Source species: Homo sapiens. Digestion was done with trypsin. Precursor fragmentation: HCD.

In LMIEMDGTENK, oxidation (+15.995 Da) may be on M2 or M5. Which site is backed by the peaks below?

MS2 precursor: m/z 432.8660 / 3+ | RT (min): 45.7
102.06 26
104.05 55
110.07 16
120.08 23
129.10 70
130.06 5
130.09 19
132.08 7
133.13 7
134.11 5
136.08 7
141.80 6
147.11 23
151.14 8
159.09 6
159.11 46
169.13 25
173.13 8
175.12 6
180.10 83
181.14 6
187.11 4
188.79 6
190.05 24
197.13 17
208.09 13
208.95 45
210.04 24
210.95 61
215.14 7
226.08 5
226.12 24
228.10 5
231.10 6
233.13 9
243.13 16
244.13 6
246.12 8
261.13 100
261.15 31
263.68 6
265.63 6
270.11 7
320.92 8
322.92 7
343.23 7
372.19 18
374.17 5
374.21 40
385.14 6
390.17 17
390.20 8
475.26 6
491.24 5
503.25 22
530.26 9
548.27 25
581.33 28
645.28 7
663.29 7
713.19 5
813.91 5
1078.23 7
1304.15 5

The modification sits at M2, so the peptide is LM[+15.9949]IEMDGTENK. A fit to b2 at 261.13, b3 at 374.21 and b4 at 503.25 is obtained with M2 and not with M5.

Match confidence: secure
Matched peaks: imm(E) (102.06); imm(M) (104.05); y1-H2O (129.10); y1-NH3 (130.09); y1 (147.11); b2-CH4SO (197.13); a2 (233.13); y2-NH3 (244.13); y4^2 (246.12); b2 (261.13); y2 (261.15); y5-H2O^2 (265.63); y3-H2O (372.19); internal-IEM (374.17); b3 (374.21); internal-M[+15.9949]IE (390.17); y3 (390.20); a4 (475.26); y4 (491.24); b4 (503.25); y5-H2O (530.26); y5 (548.27); y6-H2O (645.28); y6 (663.29)